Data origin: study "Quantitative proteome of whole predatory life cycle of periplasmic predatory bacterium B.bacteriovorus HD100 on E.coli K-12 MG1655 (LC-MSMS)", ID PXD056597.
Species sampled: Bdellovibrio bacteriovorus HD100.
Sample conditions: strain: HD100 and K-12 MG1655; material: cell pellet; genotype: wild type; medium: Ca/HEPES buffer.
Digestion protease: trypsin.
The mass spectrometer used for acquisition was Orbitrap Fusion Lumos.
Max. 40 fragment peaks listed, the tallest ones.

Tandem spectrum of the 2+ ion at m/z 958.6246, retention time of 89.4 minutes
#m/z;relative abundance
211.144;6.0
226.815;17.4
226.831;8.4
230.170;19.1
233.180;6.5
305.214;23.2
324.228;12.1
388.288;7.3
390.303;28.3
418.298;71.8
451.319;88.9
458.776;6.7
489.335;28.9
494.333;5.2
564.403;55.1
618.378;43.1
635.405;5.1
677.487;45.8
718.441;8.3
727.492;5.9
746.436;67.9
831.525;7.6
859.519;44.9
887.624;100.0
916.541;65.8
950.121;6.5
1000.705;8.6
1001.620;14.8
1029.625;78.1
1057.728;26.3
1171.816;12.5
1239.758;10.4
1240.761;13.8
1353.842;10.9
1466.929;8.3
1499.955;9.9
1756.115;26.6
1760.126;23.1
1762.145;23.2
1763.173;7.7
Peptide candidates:
* (tmtpro)-IAEQIGLPIIIK(tmtpro), 0.99
Elemental formula: C78[13C]14H160N16[15N]4O22 | Matched intensity: 79% | Backbone bonds with an ion: 10 of 11 | Taxon: Bdellovibrio bacteriovorus | Order not shown by the fragments: P8-I9
Ion assignments:
m/z 211.144: int LP
m/z 305.214: whole tag
m/z 324.228: int LPI
m/z 390.303: a1+
m/z 418.298: b1+
m/z 451.319: y1+
m/z 489.335: b2+
m/z 564.403: y2+
m/z 618.378: b3+
m/z 677.487: y3+
m/z 718.441: a4+
m/z 746.436: b4+
m/z 831.525: a5+
m/z 859.519: b5+
m/z 887.624: y5+
m/z 916.541: b6+
m/z 1000.705: y6+
m/z 1029.625: b7+
m/z 1057.728: y7+
m/z 1239.758: b9+
m/z 1240.761: b9+ isotope